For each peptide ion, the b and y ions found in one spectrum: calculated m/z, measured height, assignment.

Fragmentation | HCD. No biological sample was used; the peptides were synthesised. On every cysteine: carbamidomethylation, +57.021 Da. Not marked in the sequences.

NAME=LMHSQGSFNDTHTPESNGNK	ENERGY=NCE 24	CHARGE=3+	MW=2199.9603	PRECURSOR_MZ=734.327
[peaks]
245.132 [9.3] [b2]
382.191 [68.7] [b3]
469.223 [15.0] [b4]
492.231 [22.2] [y9^2]
519.252 [14.0] [y5]
542.755 [54.8] [y10^2]
597.281 [16.2] [b5]
678.294 [32.3] [b12^2]
728.817 [71.5] [b13^2]
730.824 [9.2] [y13^2]
745.348 [100.0] [y7]
802.850 [52.4] [y15^2]
846.395 [47.9] [y8]
866.880 [29.8] [y16^2]
910.396 [88.7] [y17^2]
978.925 [43.8] [y18^2]
1027.935 [18.5] [b19^2]
1117.473 [22.7] [b10]
1218.521 [18.3] [b11]

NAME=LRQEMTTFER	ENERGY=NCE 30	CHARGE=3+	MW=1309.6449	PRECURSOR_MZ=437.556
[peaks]
175.119 [29.5] [y1]
226.119 [3.8] [y3^2]
264.150 [11.6] [b4^2]
270.192 [10.3] [b2]
276.642 [2.8] [y4^2]
304.162 [23.3] [y2]
329.671 [1.8] [b5^2]
380.195 [11.2] [b6^2]
398.251 [15.9] [b3]
451.230 [69.1] [y3]
527.294 [100.0] [b4]
552.278 [78.4] [y4]
599.288 [3.3] [y9^2]
653.325 [60.7] [y5]
658.334 [44.3] [b5]
759.382 [3.6] [b6]
784.366 [3.8] [y6]

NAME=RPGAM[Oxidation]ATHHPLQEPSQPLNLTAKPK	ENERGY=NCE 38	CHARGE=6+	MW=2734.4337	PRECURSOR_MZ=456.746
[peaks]
147.113 [25.6] [y1]
244.166 [100.0] [y2]
254.161 [9.3] [b2]
265.131 [6.4] [b5^2]
300.650 [2.3] [b6^2]
327.875 [7.7] [y9^3]
351.174 [3.3] [b7^2]
372.261 [19.0] [y3]
382.220 [47.0] [b4]
395.870 [6.4] [b11^3]
419.703 [8.0] [b8^2]
438.556 [35.2] [b12^3]
443.298 [26.8] [y4]
481.570 [14.4] [b13^3]
488.233 [98.9] [b9^2]
491.308 [33.7] [y9^2]
513.921 [3.5] [b14^3]
529.255 [7.0] [b5]
536.759 [24.0] [b10^2]
544.345 [36.7] [y5]
593.301 [69.8] [b11^2]
600.292 [3.7] [b6]
657.330 [37.5] [b12^2]
657.429 [15.1] [y6]
701.340 [5.2] [b7]
721.852 [25.6] [b13^2]
771.472 [42.5] [y7]
838.399 [45.7] [b8]
884.556 [13.5] [y8]
975.458 [19.2] [b9]

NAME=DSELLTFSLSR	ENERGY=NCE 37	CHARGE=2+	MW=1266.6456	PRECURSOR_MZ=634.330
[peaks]
175.119 [13.9] [y1]
203.066 [16.9] [b2]
262.151 [7.7] [y2]
305.171 [0.2] [y5^2]
332.109 [45.3] [b3]
375.235 [6.2] [y3]
445.193 [10.7] [b4]
462.267 [22.2] [y4]
558.277 [0.8] [b5]
609.336 [37.3] [y5]
659.325 [0.4] [b6]
710.383 [100.0] [y6]
823.467 [77.1] [y7]
936.551 [27.1] [y8]
1065.594 [5.6] [y9]

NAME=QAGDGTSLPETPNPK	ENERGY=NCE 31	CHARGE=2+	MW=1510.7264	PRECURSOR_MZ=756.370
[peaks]
147.113 [2.3] [y1]
200.103 [11.5] [b2]
244.166 [21.6] [y2]
257.124 [2.4] [b3]
358.208 [2.7] [y3]
372.151 [2.7] [b4]
391.706 [4.0] [y7^2]
429.173 [0.9] [b5]
455.261 [34.0] [y4]
530.221 [0.6] [b6]
556.309 [14.5] [y5]
617.253 [0.9] [b7]
685.352 [4.0] [y6]
730.337 [3.8] [b8]
782.404 [100.0] [y7]
895.488 [12.4] [y8]
982.520 [20.6] [y9]
1083.568 [5.1] [y10]
1140.589 [8.6] [y11]
1255.616 [3.0] [y12]
1312.638 [11.3] [y13]
1383.675 [1.0] [y14]

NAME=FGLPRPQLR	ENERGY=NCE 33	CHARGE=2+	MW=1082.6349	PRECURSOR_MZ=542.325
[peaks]
175.119 [100.0] [y1]
205.097 [47.1] [b2]
286.171 [30.8] [b5^2]
288.203 [7.8] [y2]
318.181 [16.9] [b3]
383.738 [41.3] [y6^2]
440.280 [6.8] [y7^2]
455.269 [3.3] [b8^2]
468.791 [7.0] [y8^2]
513.314 [46.0] [y4]
571.335 [15.4] [b5]
766.468 [7.7] [y6]
796.446 [14.8] [b7]
909.531 [32.7] [b8]

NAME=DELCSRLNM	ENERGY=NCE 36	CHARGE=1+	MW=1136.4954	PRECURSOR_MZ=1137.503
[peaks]
245.077 [37.6] [b2]
264.101 [5.4] [y2]
358.161 [33.8] [b3]
377.185 [3.7] [y3]
518.192 [17.7] [b4]
533.286 [4.8] [y4]
605.224 [3.8] [b5]
620.318 [13.5] [y5]
761.325 [34.2] [b6]
780.349 [5.8] [y6]
874.409 [14.7] [b7]
893.433 [52.9] [y7]
988.452 [18.1] [b8]
1022.476 [100.0] [y8]

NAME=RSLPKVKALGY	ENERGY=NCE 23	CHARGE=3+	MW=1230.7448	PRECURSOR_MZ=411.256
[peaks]
182.081 [38.7] [y1]
227.642 [1.7] [b4^2]
239.103 [29.3] [y2]
244.140 [2.7] [b2]
291.690 [10.0] [b5^2]
325.697 [8.3] [y6^2]
341.224 [11.5] [b6^2]
352.187 [2.0] [y3]
357.224 [59.4] [b3]
423.224 [1.8] [y4]
438.271 [11.5] [y8^2]
440.790 [8.9] [b8^2]
454.277 [4.0] [b4]
497.332 [55.0] [b9^2]
525.843 [100.0] [b10^2]
551.319 [19.3] [y5]
582.372 [13.2] [b5]
650.387 [35.7] [y6]
681.441 [2.9] [b6]
778.482 [6.1] [y7]
809.536 [0.5] [b7]
875.535 [0.8] [y8]

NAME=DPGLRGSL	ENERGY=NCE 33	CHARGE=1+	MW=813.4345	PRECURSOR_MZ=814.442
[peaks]
213.087 [0.4] [b2]
270.108 [1.1] [b3]
276.155 [0.1] [y3]
383.193 [0.4] [b4]
432.257 [0.5] [y4]
539.294 [0.4] [b5]
545.341 [0.3] [y5]
596.315 [0.1] [b6]
602.362 [0.8] [y6]
683.347 [0.3] [b7]
699.415 [100.0] [y7]

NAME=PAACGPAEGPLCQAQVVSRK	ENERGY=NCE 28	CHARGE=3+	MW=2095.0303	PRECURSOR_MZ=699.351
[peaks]
147.113 [2.0] [y1]
169.097 [46.6] [b2]
240.134 [34.6] [b3]
303.214 [4.0] [y2]
358.724 [3.8] [y6^2]
390.246 [16.2] [y3]
394.243 [5.6] [y7^2]
400.165 [25.0] [b4]
457.186 [16.9] [b5]
458.272 [3.5] [y8^2]
489.314 [27.3] [y4]
538.287 [16.6] [y9^2]
554.239 [1.4] [b6]
588.383 [23.6] [y5]
594.830 [1.8] [y10^2]
625.276 [14.9] [b7]
643.356 [19.8] [y11^2]
671.867 [44.9] [y12^2]
716.441 [31.0] [y6]
736.388 [11.5] [y13^2]
754.319 [25.3] [b8]
771.906 [6.1] [y14^2]
787.478 [31.1] [y7]
811.340 [38.3] [b9]
820.433 [65.5] [y15^2]
848.944 [100.0] [y16^2]
915.537 [22.8] [y8]
928.959 [61.8] [y17^2]
964.477 [89.3] [y18^2]
975.470 [1.8] [b19^2]
999.996 [36.5] [y19^2]
1021.477 [24.0] [b11]
1075.568 [20.8] [y9]
1181.508 [3.6] [b12]
1188.652 [3.5] [y10]
1285.704 [3.8] [y11]
1342.726 [6.2] [y12]
1380.604 [1.5] [b14]

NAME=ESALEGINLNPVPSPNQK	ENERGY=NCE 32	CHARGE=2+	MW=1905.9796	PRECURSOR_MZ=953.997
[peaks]
147.113 [7.8] [y1]
288.119 [15.0] [b3]
401.203 [13.7] [b4]
486.267 [39.7] [y4]
573.299 [6.4] [y5]
587.267 [5.4] [b6]
670.352 [100.0] [y6]
769.420 [6.8] [y7]
866.473 [32.2] [y8]
980.516 [18.7] [y9]
1093.600 [8.4] [y10]
1207.643 [12.2] [y11]
1377.749 [14.4] [y13]

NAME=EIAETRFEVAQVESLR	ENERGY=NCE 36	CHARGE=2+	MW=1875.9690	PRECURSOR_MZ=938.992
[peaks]
175.119 [63.4] [y1]
243.134 [26.3] [b2]
375.235 [37.4] [y3]
717.889 [100.0] [y12^2]
731.405 [9.0] [y6]
802.442 [23.9] [y7]
874.471 [16.1] [y15^2]
901.510 [43.0] [y8]
976.473 [10.0] [b8]
1030.553 [9.7] [y9]
1146.579 [15.7] [b10]
1177.621 [35.3] [y10]
1274.638 [28.7] [b11]

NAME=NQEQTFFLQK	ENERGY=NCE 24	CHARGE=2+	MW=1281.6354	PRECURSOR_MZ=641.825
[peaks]
147.113 [17.3] [y1]
243.109 [68.8] [b2]
275.171 [15.3] [y2]
372.151 [24.5] [b3]
388.255 [21.4] [y3]
456.253 [0.9] [y7^2]
500.210 [7.5] [b4]
535.324 [27.5] [y4]
584.803 [9.2] [y9^2]
601.258 [5.7] [b5]
682.392 [22.2] [y5]
748.326 [3.5] [b6]
783.440 [38.1] [y6]
895.394 [4.5] [b7]
911.499 [46.1] [y7]
1008.479 [3.9] [b8]
1040.541 [100.0] [y8]
1136.537 [2.1] [b9]